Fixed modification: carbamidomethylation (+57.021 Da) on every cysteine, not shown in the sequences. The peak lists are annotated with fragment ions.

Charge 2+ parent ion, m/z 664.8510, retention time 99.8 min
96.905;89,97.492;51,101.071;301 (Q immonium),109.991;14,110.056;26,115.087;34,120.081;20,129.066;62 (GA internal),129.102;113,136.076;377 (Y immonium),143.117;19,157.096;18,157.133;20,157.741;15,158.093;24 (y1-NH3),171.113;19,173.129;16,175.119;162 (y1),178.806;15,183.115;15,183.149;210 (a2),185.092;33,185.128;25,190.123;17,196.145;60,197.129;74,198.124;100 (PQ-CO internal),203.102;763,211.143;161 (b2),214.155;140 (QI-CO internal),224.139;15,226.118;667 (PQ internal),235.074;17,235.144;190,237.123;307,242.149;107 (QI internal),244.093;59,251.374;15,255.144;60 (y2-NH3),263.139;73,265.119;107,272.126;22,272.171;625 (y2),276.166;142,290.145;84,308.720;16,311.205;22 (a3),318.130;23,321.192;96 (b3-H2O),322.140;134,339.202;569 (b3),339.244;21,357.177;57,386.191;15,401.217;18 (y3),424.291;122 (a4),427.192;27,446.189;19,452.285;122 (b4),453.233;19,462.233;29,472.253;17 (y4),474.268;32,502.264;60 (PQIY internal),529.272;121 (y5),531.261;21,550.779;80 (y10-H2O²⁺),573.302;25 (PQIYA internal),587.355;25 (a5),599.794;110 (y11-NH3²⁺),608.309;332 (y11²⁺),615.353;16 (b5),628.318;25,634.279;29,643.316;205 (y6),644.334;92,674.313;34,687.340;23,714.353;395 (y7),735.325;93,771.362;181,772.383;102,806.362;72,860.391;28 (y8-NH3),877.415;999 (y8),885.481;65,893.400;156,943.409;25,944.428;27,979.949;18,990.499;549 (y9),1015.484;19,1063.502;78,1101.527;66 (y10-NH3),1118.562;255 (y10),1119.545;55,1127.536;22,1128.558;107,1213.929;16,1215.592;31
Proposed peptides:
#1 LPQIYANGAEPR (near certain)
Chemical formula: C59H93N17O18
Monoisotopic mass: 1327.6884 Da
Stretches of unproven order: none
Probably mixed in: TYGLSATGDADTR/2 at m/z 664.31, with b2 265.119, y2 276.166, b3 322.140, y4 462.233, y6 634.279, y7 735.325, y8 806.362, y9 893.400, y11 1063.502

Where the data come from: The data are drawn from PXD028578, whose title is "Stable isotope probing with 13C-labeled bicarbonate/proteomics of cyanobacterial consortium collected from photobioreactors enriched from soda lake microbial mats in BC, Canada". The sample is from Phormidium sp. OSCR. Recorded for this sample: material: cell pellet; treatment: 13C-bicarbonate (2% 13C); setting: stirred photobioreactor, 16:8 h light:dark. Proteins were cut into peptides with trypsin. Tandem mass spectra were obtained on Q Exactive by means of HCD fragmentation.